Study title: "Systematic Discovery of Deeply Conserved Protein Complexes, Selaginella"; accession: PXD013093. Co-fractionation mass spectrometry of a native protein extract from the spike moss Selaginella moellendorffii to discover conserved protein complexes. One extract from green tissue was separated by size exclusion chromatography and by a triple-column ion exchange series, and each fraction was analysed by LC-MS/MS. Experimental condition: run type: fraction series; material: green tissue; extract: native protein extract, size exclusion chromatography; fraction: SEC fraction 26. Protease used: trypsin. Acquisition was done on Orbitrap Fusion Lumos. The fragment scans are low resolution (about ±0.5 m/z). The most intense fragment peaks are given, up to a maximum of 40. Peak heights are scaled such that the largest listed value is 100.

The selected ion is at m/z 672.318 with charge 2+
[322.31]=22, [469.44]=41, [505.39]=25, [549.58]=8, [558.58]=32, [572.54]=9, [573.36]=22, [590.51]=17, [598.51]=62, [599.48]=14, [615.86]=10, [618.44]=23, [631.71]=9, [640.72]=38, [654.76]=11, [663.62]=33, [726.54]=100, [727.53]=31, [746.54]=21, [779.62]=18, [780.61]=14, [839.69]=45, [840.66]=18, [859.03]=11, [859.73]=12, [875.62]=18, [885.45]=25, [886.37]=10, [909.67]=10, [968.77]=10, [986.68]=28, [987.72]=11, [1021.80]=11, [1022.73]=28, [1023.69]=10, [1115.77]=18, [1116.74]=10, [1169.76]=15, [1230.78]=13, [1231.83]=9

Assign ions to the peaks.
y5	726.54
y4	598.51
y6	839.69
y3	469.44
precursor-H2O²⁺	663.62
y8²⁺	558.58
y5 iso1	727.53
y7	986.68
b8	1022.73
b4	505.39
b5	618.44
y2	322.31
b6	746.54
y8	1115.77
b7	875.62
y6 iso1	840.66
a5	590.51
b9	1169.76
y4 iso1	599.48
y9	1230.78
y7 iso1	987.72
b8 iso1	1023.69
y8 iso1	1116.74
y9 iso1	1231.83
y8-H2O²⁺	549.58

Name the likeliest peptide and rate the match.
IDEM(ox)IQEFFR
Est. probability: 99%

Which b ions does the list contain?
b4, b5, b6, b7, b8 and b9.

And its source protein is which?
Uncharacterized protein (SELMODRAFT_138880, D8TG98), residues 178 to 187; the same sequence is also encoded elsewhere (other genes: 2).